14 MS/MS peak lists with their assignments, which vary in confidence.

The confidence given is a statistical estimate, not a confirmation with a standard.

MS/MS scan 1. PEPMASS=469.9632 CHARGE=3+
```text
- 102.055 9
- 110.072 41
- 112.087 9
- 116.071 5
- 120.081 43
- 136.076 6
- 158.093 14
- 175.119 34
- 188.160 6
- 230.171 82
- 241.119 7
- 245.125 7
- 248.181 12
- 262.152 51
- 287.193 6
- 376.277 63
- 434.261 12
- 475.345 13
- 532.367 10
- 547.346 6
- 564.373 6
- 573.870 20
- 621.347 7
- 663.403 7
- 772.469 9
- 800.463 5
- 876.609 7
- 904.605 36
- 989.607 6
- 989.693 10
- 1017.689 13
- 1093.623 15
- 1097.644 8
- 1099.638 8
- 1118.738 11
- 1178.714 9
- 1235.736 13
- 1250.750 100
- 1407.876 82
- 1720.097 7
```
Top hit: [+229.1629]-GFIK[+229.1629]LESR, firm
Interpreted peaks: 175.119 (y1), 262.152 (y2), 287.193 (b1), 434.261 (b2), 547.346 (b3), 904.605 (b4), 1017.689 (b5), 573.870 (b6²⁺), 158.093 (y1-NH3), 245.125 (y2-NH3), 876.609 (a4), 989.693 (a5), 1407.876 (prec), 102.055 (E immonium), 112.087 (R-NH3 immonium), 120.081 (F immonium), 230.171 (cleaved tag)

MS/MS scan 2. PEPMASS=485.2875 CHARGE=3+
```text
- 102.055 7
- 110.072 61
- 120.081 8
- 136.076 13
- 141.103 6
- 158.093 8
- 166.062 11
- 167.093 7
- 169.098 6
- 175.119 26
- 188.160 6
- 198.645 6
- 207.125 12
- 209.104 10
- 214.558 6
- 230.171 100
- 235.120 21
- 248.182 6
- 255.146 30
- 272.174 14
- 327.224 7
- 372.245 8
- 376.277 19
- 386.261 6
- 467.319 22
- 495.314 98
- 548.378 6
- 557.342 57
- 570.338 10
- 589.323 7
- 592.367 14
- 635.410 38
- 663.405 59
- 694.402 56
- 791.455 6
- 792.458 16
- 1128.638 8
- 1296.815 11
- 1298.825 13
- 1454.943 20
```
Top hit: [+229.1629]-PPAPAPHATLPR, firm
Interpreted peaks: 175.119 (y1), 272.174 (y2), 557.342 (y5), 694.402 (y6), 791.455 (y7), 327.224 (b1), 495.314 (b3), 592.367 (b4), 663.405 (b5), 158.093 (y1-NH3), 255.146 (y2-NH3), 467.319 (a3), 635.410 (a5), 141.103 (int. PA-CO), 169.098 (int. PA), 207.125 (int. PH-CO), 209.104 (int. HA), 235.120 (int. PH), 110.072 (H immonium), 230.171 (cleaved tag)

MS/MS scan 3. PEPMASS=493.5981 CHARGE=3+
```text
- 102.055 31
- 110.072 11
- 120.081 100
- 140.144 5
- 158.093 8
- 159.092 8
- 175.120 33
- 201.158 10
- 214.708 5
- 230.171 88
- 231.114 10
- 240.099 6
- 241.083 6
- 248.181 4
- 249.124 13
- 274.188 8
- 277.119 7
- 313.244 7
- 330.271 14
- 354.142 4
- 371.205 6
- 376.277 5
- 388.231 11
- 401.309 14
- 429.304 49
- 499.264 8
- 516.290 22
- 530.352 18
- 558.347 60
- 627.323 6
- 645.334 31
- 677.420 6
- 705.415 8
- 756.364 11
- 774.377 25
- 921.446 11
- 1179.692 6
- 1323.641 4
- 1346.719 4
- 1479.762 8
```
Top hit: K[+229.1629]AEFEEQNVR, good
Interpreted peaks: 175.120 (y1), 274.188 (y2), 388.231 (y3), 516.290 (y4), 645.334 (y5), 774.377 (y6), 921.446 (y7), 429.304 (b2), 558.347 (b3), 705.415 (b4), 158.093 (y1-NH3), 371.205 (y3-NH3), 499.264 (y4-NH3), 627.323 (y5-H2O), 756.364 (y6-H2O), 330.271 (a1), 401.309 (a2), 530.352 (a3), 677.420 (a4), 249.124 (int. EF-CO), 277.119 (int. EF), 102.055 (E immonium), 120.081 (F immonium), 230.171 (cleaved tag)

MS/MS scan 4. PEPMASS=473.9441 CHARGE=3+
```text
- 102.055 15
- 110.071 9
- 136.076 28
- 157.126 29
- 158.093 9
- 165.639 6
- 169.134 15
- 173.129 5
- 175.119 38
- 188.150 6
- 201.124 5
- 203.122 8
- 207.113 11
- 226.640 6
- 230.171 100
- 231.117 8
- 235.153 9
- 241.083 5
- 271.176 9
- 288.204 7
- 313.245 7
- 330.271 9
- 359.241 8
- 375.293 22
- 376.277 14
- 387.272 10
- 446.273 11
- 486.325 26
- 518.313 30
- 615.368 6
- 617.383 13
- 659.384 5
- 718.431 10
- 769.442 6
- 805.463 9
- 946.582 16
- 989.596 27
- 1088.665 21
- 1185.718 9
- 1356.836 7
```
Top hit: K[+229.1629]QESTVMVLR, fair; or [+229.1629]-KQESTVMVLR, speculative
These differ only in where the modification sits.
Interpreted peaks (best match): 175.119 (y1), 288.204 (y2), 387.272 (y3), 518.313 (y4), 617.383 (y5), 718.431 (y6), 805.463 (y7), 486.325 (b2), 615.368 (b3), 158.093 (y1-NH3), 271.176 (y2-NH3), 235.153 (b2-NH3²⁺), 330.271 (a1), 102.055 (E immonium), 230.171 (cleaved tag)

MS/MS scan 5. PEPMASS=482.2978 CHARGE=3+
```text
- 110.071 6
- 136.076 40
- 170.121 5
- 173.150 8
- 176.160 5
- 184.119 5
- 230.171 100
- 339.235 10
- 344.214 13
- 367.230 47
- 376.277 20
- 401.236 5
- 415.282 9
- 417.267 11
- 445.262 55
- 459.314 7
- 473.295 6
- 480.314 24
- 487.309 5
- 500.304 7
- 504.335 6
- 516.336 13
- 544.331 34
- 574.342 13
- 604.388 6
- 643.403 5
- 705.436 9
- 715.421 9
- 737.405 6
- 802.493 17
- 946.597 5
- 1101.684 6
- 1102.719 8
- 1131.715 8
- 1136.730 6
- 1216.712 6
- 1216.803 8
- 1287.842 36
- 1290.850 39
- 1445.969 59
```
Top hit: [+229.1629]-NTVVPTK[+100.0160]K[+229.1629], good
Interpreted peaks: 376.277 (y1), 604.388 (y2), 705.436 (y3), 802.493 (y4), 1101.684 (y7), 344.214 (b1), 445.262 (b2), 544.331 (b3), 643.403 (b4), 417.267 (a2), 516.336 (a3), 230.171 (cleaved tag)

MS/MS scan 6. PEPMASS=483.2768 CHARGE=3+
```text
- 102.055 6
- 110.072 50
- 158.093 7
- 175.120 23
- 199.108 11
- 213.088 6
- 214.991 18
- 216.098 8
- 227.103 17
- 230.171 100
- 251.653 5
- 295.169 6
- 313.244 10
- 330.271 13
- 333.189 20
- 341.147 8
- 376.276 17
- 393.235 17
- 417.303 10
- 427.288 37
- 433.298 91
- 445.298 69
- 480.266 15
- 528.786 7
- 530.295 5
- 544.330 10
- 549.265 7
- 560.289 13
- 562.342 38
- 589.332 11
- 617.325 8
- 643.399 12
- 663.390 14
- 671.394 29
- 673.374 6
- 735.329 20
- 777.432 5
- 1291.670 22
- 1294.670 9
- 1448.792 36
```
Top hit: K[+229.1629]SPENTEGK[+229.1629], good; or [+229.1629]-KSPENTEGK[+229.1629], speculative
These differ only in where the modification sits.
Interpreted peaks (best match): 376.276 (y1), 433.298 (y2), 562.342 (y3), 663.390 (y4), 777.432 (y5), 445.298 (b2), 671.394 (b4), 544.330 (y3-H2O), 427.288 (b2-H2O), 330.271 (a1), 417.303 (a2), 643.399 (a4), 199.108 (int. PE-CO), 216.098 (int. NT), 227.103 (int. PE), 341.147 (int. PEN), 102.055 (E immonium), 230.171 (cleaved tag)

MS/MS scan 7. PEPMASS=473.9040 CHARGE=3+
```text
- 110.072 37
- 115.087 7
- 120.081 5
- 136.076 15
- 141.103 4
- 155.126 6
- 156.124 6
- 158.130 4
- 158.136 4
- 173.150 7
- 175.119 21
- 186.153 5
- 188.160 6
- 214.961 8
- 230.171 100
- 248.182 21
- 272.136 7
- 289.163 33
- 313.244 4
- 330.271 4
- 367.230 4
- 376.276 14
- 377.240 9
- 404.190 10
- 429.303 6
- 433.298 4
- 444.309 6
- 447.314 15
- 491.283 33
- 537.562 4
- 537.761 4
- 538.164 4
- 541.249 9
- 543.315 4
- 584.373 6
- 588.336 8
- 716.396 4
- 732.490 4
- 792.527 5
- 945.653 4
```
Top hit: [+229.1629]-FNPQYHN[+0.9840]NR, firm
Interpreted peaks: 175.119 (y1), 289.163 (y2), 404.190 (y3), 541.249 (y4), 377.240 (b1), 491.283 (b2), 588.336 (b3), 716.396 (b4), 272.136 (y2-NH3), 110.072 (H immonium), 120.081 (F immonium), 136.076 (Y immonium), 230.171 (cleaved tag)

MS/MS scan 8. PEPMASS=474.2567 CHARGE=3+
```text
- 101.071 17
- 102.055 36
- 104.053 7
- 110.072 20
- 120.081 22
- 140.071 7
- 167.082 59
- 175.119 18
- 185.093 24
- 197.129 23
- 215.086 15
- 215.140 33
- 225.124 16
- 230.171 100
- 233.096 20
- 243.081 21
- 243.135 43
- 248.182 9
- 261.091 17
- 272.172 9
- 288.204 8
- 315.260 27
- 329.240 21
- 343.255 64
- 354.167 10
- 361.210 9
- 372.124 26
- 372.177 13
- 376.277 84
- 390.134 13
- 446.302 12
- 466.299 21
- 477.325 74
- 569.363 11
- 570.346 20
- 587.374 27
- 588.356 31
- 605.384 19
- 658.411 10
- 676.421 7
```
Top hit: EMELELAQTK[+229.1629], firm
Interpreted peaks: 376.277 (y1), 477.325 (y2), 605.384 (y3), 676.421 (y4), 261.091 (b2), 390.134 (b3), 587.374 (y3-H2O), 588.356 (y3-NH3), 658.411 (y4-H2O), 243.081 (b2-H2O), 372.124 (b3-H2O), 102.055 (a1), 233.096 (a2), 354.167 (int. ELE-H2O), 372.177 (int. ELE), 101.071 (Q immonium), 104.053 (M immonium), 230.171 (cleaved tag)

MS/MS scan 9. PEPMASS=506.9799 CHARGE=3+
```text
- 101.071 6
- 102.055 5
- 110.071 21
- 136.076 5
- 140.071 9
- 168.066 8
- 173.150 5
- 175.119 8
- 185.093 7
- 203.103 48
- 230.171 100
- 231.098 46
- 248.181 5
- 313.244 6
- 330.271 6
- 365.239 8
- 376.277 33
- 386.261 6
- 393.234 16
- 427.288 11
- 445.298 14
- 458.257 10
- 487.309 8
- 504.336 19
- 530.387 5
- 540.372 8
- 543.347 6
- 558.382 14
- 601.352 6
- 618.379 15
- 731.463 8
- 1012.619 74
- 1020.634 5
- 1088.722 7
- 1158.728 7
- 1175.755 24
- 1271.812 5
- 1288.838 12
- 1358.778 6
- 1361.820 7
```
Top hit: TEISK[+229.1629]LNQK[+229.1629], firm
Interpreted peaks: 376.277 (y1), 504.336 (y2), 618.379 (y3), 731.463 (y4), 1088.722 (y5), 1175.755 (y6), 1288.838 (y7), 231.098 (b2), 487.309 (y2-NH3), 601.352 (y3-NH3), 1158.728 (y6-NH3), 1271.812 (y7-NH3), 203.103 (a2), 540.372 (int. ISK[+229.1629]-H2O), 558.382 (int. ISK[+229.1629]), 101.071 (Q immonium), 102.055 (E immonium), 230.171 (cleaved tag)

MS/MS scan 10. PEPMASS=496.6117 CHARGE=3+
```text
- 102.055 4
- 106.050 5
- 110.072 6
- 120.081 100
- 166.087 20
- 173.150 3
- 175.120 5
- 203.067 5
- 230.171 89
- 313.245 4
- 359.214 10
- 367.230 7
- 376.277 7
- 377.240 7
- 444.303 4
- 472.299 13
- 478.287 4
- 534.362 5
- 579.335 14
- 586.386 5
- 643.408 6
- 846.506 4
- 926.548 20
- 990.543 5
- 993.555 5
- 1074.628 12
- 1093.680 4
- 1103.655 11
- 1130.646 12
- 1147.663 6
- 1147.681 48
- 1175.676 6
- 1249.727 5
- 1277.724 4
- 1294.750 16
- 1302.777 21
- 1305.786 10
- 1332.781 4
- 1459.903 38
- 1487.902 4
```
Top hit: FTTK[+229.1629]RPNTFF, tentative
Interpreted peaks: 166.087 (y1), 1074.628 (b7), 1175.676 (b8), 846.506 (b5-NH3), 579.335 (b8-H2O²⁺), 1147.681 (a8), 120.081 (F immonium), 230.171 (cleaved tag)

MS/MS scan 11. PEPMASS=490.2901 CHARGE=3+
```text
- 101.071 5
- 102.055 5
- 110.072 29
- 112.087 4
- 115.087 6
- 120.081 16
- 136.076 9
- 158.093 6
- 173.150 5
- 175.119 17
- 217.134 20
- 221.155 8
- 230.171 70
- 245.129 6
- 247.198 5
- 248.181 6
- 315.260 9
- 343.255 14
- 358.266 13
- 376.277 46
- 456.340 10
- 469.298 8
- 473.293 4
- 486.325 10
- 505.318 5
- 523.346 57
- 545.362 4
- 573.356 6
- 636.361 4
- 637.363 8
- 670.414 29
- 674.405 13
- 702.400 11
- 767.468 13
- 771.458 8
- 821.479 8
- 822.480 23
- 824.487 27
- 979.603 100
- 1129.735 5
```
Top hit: [+229.1629]-KQSEPFFK[+229.1629], fair; or K[+229.1629]QSEPFFK[+229.1629], speculative
These differ only in where the modification sits.
Interpreted peaks (best match): 376.277 (y1), 523.346 (y2), 670.414 (y3), 767.468 (y4), 358.266 (b1), 486.325 (b2), 573.356 (b3), 702.400 (b4), 469.298 (b2-NH3), 545.362 (a3), 674.405 (a4), 101.071 (Q immonium), 102.055 (E immonium), 120.081 (F immonium), 230.171 (cleaved tag)

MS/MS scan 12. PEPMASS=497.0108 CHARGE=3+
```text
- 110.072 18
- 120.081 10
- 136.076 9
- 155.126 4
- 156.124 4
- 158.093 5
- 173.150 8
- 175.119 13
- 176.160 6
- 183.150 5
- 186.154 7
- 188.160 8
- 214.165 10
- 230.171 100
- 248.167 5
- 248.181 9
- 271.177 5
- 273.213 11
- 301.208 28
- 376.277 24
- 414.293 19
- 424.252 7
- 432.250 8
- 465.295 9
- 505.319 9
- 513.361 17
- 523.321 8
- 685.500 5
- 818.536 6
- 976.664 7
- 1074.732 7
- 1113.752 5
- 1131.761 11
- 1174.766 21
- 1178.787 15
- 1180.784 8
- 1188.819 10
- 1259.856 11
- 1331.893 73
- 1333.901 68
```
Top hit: [+229.1629]-ALVLK[+229.1629]EK[+229.1629] with an M+1 precursor, firm
Interpreted peaks: 376.277 (y1), 505.319 (y2), 1074.732 (y5), 301.208 (b1), 414.293 (b2), 513.361 (b3), 273.213 (a1), 230.171 (cleaved tag)

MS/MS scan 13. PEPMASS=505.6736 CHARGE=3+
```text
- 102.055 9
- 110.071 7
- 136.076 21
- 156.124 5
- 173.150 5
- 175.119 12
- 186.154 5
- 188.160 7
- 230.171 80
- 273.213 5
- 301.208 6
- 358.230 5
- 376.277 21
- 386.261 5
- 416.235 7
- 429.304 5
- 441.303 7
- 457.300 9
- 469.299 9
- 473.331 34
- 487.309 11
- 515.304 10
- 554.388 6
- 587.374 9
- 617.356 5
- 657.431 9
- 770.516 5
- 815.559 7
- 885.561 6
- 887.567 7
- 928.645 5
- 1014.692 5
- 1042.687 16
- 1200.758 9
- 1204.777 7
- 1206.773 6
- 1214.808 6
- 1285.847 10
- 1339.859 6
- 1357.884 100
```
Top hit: [+229.1629]-AGVK[+229.1629]INPK[+229.1629] with an M+1 precursor, firm
Interpreted peaks: 376.277 (y1), 473.331 (y2), 587.374 (y3), 301.208 (b1), 358.230 (b2), 457.300 (b3), 273.213 (a1), 429.304 (a3), 230.171 (cleaved tag)

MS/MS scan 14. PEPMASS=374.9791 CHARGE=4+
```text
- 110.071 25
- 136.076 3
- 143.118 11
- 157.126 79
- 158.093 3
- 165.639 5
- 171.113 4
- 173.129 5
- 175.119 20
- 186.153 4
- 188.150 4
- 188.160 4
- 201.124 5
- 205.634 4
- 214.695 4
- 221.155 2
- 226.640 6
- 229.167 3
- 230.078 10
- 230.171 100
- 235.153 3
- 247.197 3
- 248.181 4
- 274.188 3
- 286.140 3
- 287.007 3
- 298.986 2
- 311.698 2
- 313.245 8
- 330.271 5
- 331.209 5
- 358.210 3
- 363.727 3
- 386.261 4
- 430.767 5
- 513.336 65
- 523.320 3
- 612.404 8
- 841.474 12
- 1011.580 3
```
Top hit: [+229.1629]-KQGLDNVHK[+229.1629], tentative; or K[+229.1629]QGLDNVHK[+229.1629], tentative
These differ only in where the modification sits.
Interpreted peaks (best match): 513.336 (y2), 612.404 (y3), 363.727 (y4²⁺), 841.474 (y5), 1011.580 (y7), 235.153 (b2-NH3²⁺), 330.271 (a1), 286.140 (int. GLD), 110.071 (H immonium), 230.171 (cleaved tag)

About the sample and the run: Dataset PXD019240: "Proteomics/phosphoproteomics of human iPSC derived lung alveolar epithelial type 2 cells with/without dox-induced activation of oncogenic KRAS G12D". The material is from Homo sapiens. Human iPSC-derived alveolar epithelial type 2 cells (iAEC2s) engineered with a doxycycline-inducible oncogenic KRAS G12D cassette were used to model the earliest events of lung adenocarcinoma initiation. Dox-exposed and vehicle-exposed cells were compared by TMT-labelled deep proteomics and phosphoproteomics; all eight samples were pooled in one TMT set, so every run holds both conditions. Digestion of the proteins employed trypsin. Acquisition was done on Q Exactive HF-X. Note that fragments of known charge are reported as if singly charged.